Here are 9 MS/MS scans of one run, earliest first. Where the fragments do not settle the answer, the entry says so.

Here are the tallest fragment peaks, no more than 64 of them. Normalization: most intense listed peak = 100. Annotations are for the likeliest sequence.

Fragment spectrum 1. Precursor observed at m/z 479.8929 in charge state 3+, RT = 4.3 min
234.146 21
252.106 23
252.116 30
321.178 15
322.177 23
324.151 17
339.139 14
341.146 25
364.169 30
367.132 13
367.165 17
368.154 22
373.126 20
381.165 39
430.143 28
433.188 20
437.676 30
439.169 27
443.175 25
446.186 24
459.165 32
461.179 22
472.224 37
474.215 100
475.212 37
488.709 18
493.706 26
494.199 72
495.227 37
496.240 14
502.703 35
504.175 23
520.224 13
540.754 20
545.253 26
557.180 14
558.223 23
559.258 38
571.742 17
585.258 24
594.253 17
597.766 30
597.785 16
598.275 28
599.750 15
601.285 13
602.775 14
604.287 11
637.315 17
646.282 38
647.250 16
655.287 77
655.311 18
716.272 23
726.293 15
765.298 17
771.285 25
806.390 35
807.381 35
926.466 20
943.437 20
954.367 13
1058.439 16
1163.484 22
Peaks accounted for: 234.146 y2 +SK, 321.178 y3 +S, 806.390 y7, 943.437 y8 +H, 472.224 y8²⁺, 540.754 y9²⁺ +H, 597.785 y10²⁺ +N, 655.287 y11²⁺ +N[Deamidated], 495.227 b4, 381.165 b6²⁺ +HE, 502.703 b8²⁺ +EN, 559.258 b9²⁺ +I, 602.775 b10²⁺ +S, 646.282 b11²⁺ +S, 341.146 b3-NH3, 493.706 b8-H2O²⁺, 494.199 b8-NH3²⁺, 594.253 b10-NH3²⁺, 474.215 precursor-NH3³⁺, 252.106 internal NH, 367.132 internal N[Deamidated]NH
Peptide: KN[Deamidated]NHHEENISSK, possible; or KNN[Deamidated]HHEENISSK, unlikely
Too few site-determining ions to place the modification firmly.
Precursor neutral mass: 1436.657 Da

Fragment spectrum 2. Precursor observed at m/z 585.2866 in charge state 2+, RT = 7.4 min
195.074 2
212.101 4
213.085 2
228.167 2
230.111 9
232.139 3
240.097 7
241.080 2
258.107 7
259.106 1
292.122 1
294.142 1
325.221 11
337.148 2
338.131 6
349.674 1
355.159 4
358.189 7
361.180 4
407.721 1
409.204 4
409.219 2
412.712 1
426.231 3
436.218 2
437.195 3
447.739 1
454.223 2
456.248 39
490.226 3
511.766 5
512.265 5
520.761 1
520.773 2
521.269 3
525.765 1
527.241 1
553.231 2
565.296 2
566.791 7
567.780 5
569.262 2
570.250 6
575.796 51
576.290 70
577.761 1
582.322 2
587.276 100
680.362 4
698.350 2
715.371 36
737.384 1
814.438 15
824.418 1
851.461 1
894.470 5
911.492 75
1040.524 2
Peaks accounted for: 232.139 y2 +GR, 361.180 y3 +E, 490.226 y4 +E, 587.276 y5 +P, 294.142 y5²⁺, 715.371 y6 +K, 358.189 y6²⁺, 814.438 y7 +V, 407.721 y7²⁺, 911.492 y8 +P, 456.248 y8²⁺, 1040.524 y9 +E, 520.773 y9²⁺, 258.107 b2 +QE, 355.159 b3 +P, 454.223 b4 +V, 582.322 b5 +K, 569.262 y5-H2O, 570.250 y5-NH3, 698.350 y6-NH3, 349.674 y6-NH3²⁺, 894.470 y8-NH3, 447.739 y8-NH3²⁺, 511.766 y9-H2O²⁺, 240.097 b2-H2O, 241.080 b2-NH3, 337.148 b3-H2O, 338.131 b3-NH3, 436.218 b4-H2O, 437.195 b4-NH3, 565.296 b5-NH3, 230.111 a2, 426.231 a4, 575.796 precursor-H2O²⁺, 576.290 precursor-NH3²⁺, 228.167 internal VK, 325.221 internal PVK, 680.362 internal PVKPEE, 512.265 y9-H2O²⁺ 13C
Peptide: QEPVKPEEGR selected as M+1, probable
Elemental formula: C49H81N15O18
Cleavages seen: 8 of 9
Precursor neutral mass: 1168.559 Da (M+1 peak)

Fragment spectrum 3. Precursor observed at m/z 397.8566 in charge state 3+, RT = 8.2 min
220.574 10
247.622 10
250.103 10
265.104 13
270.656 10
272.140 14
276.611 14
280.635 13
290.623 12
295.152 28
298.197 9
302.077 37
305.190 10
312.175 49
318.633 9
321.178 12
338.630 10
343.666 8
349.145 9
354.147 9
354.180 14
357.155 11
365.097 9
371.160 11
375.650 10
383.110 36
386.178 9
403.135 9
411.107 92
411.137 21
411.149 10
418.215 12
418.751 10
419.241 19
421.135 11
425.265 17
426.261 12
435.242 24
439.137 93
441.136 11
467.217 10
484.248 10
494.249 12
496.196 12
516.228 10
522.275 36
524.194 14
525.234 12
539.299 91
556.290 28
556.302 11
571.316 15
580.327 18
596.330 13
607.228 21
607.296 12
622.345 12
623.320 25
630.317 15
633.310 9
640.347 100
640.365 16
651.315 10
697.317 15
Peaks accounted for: 312.175 y2 +HR, 539.299 y4 +NL, 640.347 y5 +T, 494.249 y8²⁺ +D[Dehydrated]HL, 302.077 b3 +M[Oxidation]GD[Dehydrated], 439.137 b4 +H, 276.611 b5²⁺ +L, 295.152 y2-NH3, 522.275 y4-NH3, 623.320 y5-NH3
Peptide: M[Oxidation]GD[Dehydrated]HLTNLHR, probable
Elemental formula: C49H78N18O15S
Cleavages seen: 6 of 9
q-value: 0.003
Precursor neutral mass: 1190.548 Da

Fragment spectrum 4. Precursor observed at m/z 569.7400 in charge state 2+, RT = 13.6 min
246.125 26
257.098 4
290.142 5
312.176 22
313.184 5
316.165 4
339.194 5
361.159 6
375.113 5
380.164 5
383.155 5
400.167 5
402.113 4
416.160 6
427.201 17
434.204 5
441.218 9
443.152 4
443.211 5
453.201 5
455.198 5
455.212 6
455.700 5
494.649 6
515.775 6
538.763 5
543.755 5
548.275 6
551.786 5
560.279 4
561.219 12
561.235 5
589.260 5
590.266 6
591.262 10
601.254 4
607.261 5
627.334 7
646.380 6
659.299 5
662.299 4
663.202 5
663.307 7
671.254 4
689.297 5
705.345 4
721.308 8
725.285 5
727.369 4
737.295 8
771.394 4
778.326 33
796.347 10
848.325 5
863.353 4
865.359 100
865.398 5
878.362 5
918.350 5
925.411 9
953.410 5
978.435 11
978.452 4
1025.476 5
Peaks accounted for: 312.176 y2 +HR, 427.201 y3 +D, 590.266 y4 +Y, 721.308 y5 +M, 778.326 y6 +G, 865.359 y7 +S, 978.452 y8 +L, 361.159 b3 +C[Carbamidomethyl]LS, 848.325 y7-NH3, 400.167 b4-H2O, 246.125 a2, 561.235 precursor-NH3²⁺
Peptide: C[Carbamidomethyl]LSGMYDHR, confident
Elemental formula: C46H71N15O15S2
Cleavages seen: 7 of 8
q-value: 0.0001
Precursor neutral mass: 1137.465 Da

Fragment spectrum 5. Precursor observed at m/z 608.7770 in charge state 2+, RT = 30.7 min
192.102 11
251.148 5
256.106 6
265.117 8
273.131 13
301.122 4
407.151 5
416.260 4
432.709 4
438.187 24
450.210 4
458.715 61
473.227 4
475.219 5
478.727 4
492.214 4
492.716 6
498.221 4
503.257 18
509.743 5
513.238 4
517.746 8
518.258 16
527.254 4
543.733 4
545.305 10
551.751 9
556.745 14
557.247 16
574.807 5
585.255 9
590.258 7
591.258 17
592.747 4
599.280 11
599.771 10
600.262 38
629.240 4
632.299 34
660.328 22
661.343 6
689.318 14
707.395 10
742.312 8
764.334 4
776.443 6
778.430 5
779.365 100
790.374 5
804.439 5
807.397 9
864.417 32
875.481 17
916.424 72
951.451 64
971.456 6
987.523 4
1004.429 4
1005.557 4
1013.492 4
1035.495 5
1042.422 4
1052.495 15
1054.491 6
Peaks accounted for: 503.257 y4, 632.299 y5 +E, 779.365 y6 +F, 916.424 y7 +H, 458.715 y7²⁺, 551.751 y8²⁺ +W, 438.187 b3 +NWH, 585.255 b4 +F, 273.131 a2, 599.771 precursor-H2O²⁺, 600.262 precursor-NH3²⁺
Peptide: NWHFEVNDR, confident
Elemental formula: C54H73N17O16
Cleavages seen: 5 of 8
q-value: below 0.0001
Precursor neutral mass: 1215.539 Da

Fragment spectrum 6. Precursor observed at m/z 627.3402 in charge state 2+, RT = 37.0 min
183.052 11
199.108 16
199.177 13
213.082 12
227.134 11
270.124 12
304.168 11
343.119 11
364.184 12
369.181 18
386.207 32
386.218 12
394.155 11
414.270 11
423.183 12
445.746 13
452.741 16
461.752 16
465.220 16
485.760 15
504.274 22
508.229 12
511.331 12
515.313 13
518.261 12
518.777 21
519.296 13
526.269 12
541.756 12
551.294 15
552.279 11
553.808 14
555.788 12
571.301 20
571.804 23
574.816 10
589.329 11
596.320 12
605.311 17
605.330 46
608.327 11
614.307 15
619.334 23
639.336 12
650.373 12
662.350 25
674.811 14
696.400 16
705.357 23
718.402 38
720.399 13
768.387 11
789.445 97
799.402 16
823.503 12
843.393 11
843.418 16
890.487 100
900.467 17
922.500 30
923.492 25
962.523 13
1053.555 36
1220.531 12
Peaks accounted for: 504.274 y4, 605.330 y5 +T, 718.402 y6 +L, 789.445 y7 +A, 890.487 y8 +T, 445.746 y8²⁺, 1053.555 y9 +Y, 364.184 b3 +SLY, 386.207 y3-NH3, 386.218 y7-H2O²⁺, 574.816 y10-H2O²⁺, 518.261 b5-H2O
Peptide: SLYTALTTQQK, confident
Elemental formula: C55H92N14O19
Cleavages seen: 6 of 10
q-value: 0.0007
Precursor neutral mass: 1252.666 Da

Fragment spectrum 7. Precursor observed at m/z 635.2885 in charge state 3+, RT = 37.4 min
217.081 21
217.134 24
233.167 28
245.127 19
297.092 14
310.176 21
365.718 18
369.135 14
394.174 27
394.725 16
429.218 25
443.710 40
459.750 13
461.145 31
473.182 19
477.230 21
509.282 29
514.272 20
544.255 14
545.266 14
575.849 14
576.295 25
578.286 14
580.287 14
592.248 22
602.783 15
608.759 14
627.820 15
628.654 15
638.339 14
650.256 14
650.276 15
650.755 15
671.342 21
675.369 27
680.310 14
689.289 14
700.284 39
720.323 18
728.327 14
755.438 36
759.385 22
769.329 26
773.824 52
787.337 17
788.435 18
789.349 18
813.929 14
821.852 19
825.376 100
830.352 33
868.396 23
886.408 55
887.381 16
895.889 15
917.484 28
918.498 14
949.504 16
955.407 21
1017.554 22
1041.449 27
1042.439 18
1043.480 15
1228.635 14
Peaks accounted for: 728.327 y7, 825.376 y8 +P, 592.248 y11²⁺ +EDN, 700.284 y13²⁺ +TN[Deamidated], 773.824 y14²⁺ +F, 830.352 y15²⁺ +L, 895.889 y16²⁺ +M, 245.127 b2 +IM, 821.852 y15-NH3²⁺, 887.381 y16-NH3²⁺, 217.134 a2, 461.145 internal TN[Deamidated]ED, 477.230 internal LFTN[Deamidated]
Peptide: IMLFTN[Deamidated]EDNPHGNDSAK, likely; or IMLFTNEDN[Deamidated]PHGNDSAK, unlikely
Too few site-determining ions to place the modification firmly.
Precursor neutral mass: 1902.844 Da

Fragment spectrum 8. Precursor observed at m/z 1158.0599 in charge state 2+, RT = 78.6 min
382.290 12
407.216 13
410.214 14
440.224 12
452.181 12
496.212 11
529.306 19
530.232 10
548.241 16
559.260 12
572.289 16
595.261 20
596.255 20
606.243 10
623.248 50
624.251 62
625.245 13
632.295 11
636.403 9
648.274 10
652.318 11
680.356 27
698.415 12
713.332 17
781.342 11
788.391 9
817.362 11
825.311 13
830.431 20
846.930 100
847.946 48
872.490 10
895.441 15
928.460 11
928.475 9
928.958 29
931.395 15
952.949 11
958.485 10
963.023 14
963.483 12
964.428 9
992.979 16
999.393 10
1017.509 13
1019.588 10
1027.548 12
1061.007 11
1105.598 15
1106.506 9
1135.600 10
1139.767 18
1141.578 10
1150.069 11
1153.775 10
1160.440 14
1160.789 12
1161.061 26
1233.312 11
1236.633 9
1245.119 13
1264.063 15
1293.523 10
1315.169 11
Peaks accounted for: 680.356 y5, 846.930 y14²⁺, 928.460 y15²⁺ +Y, 623.248 b6, 817.362 b8 +PP, 964.428 b9 +F, 872.490 y7-H2O
Peptide: EMAAGYPPFFADQPIQIYEK, unlikely
Precursor neutral mass: 2314.105 Da

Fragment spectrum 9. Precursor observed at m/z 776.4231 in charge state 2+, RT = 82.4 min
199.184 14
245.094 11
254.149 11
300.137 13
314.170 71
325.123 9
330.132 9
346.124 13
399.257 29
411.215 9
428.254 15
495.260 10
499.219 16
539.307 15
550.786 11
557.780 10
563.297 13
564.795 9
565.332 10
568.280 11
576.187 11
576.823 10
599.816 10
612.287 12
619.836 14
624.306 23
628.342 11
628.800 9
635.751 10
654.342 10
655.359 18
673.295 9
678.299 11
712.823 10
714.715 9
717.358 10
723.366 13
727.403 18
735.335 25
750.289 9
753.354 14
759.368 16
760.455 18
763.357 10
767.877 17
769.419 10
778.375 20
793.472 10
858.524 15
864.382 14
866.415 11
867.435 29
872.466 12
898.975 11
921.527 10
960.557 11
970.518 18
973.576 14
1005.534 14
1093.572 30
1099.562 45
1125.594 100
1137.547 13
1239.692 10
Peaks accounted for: 499.219 y4, 612.287 y5 +I, 759.368 y6 +F, 872.466 y7 +L, 1125.594 y10 +PGV, 563.297 y10²⁺, 619.836 y11²⁺ +I, 314.170 b3 +AEI, 793.472 b8, 254.149 internal PGV
Peptide: AEIIPGVLFIDEVH, likely
Precursor neutral mass: 1550.832 Da

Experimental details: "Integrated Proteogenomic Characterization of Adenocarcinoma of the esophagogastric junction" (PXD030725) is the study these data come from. Sample organism: Homo sapiens. Experimental condition: material: esophagogastric junction tissue. Peptides were generated by digestion with trypsin. Spectra from autoflex.